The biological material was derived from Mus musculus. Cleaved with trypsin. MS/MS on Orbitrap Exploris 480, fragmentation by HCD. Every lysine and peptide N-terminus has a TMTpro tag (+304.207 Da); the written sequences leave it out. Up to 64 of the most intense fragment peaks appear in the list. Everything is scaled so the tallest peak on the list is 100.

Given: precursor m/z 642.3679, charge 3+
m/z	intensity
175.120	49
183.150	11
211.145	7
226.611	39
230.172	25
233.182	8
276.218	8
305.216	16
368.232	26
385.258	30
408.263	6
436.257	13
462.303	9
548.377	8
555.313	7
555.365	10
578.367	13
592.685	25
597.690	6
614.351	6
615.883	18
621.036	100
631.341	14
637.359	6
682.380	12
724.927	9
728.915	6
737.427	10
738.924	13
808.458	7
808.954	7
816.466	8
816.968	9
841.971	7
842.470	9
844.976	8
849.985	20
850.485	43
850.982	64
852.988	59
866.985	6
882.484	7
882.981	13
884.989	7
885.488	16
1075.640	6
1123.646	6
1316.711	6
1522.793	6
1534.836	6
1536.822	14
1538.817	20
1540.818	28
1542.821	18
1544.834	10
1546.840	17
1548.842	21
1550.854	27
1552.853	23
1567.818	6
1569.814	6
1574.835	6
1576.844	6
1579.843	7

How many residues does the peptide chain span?
It contains 11 residues.

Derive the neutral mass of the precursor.
The calculation (m/z − 1.00728) × 3 returns 1924.082 Da.

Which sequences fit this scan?
  M[+15.9949]QDEKNGIPIR, very strong

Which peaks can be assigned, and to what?
175.120 (y_1) | 385.258 (y_3) | 555.365 (y_5) | 615.883 (y_8++) | 737.427 (y_10++) | 368.232 (y_3-NH3) | 728.915 (y_10-NH3++) | 631.341 (b_3-CH4SO) | 866.985 (b_10-H2O++) | 621.036 (parent-CH4SO+++) | 305.216 (whole tag)

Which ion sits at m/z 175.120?
m/z 175.120: y_1, the last residue (R), charge 1+.

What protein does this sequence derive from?
Regulator of G-protein signaling 7 (Rgs7, O54829), residues 34 to 44.

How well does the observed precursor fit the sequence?
Error +6.3 ppm vs. calculated m/z 642.3639.